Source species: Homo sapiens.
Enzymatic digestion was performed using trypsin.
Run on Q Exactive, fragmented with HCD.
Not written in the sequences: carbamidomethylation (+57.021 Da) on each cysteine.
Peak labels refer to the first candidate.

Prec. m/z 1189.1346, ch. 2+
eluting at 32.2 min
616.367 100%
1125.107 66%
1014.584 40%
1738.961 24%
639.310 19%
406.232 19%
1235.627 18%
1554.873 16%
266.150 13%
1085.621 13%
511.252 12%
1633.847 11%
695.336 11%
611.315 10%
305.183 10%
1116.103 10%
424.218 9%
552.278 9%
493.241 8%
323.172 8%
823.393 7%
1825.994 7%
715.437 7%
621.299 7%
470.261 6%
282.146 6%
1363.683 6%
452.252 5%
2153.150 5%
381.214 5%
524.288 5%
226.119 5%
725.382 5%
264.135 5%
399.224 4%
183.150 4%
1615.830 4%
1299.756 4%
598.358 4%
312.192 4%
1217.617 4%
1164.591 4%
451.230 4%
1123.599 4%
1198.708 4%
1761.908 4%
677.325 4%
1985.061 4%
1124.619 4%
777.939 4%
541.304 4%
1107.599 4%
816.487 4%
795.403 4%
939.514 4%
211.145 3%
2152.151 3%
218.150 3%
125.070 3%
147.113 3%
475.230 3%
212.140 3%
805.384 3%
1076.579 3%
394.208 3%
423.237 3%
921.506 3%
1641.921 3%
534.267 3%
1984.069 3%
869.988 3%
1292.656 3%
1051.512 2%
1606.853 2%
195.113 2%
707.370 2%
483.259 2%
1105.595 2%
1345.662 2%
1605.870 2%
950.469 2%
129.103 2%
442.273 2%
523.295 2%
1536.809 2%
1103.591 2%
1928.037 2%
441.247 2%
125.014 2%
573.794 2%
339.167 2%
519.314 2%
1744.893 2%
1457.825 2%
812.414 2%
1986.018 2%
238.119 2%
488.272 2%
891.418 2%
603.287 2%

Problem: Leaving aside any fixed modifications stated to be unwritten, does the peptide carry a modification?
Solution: None.

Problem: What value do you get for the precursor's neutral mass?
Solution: That works out to 2376.255 Da: (m/z − 1.00728) × 2.

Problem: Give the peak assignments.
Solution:
147.11,y1
218.15,y2
305.18,y3
406.23,y4
519.31,y5
616.37,y6
715.44,y7
816.49,y8
1014.58,y10
1085.62,y11
1198.71,y12
1299.76,y13
1457.83,y15
1554.87,y16
777.94,y16²⁺
1641.92,y17
1738.96,y18
869.99,y18²⁺
1825.99,y19
1984.07,y21
2152.15,y23
1076.58,y23²⁺
1125.11,y24²⁺
226.12,b3
323.17,b4
394.21,b5
451.23,b6
552.28,b7
639.31,b8
823.39,b10
1292.66,b15
1363.68,b16
1761.91,b20
129.10,y1-H2O
598.36,y6-H2O
1116.10,y24-H2O²⁺
534.27,b7-H2O
621.30,b8-H2O
805.38,b10-H2O
423.24,a6
611.32,a8
795.40,a10
183.15,int. PI-CO
195.11,int. PP
211.15,int. PI
264.14,int. PSP-H2O
266.15,int. APP
282.15,int. PSP
312.19,int. PIT
339.17,int. PSPG
399.22,int. PTTV
424.22,int. PPAGT
470.26,int. PGTTL
511.25,int. PPAGTS
1985.06,y21 iso1
2153.15,y23 iso1

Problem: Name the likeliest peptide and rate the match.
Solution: GAPPAGTSPSPGTTLAPTTVPITSAK (0.99)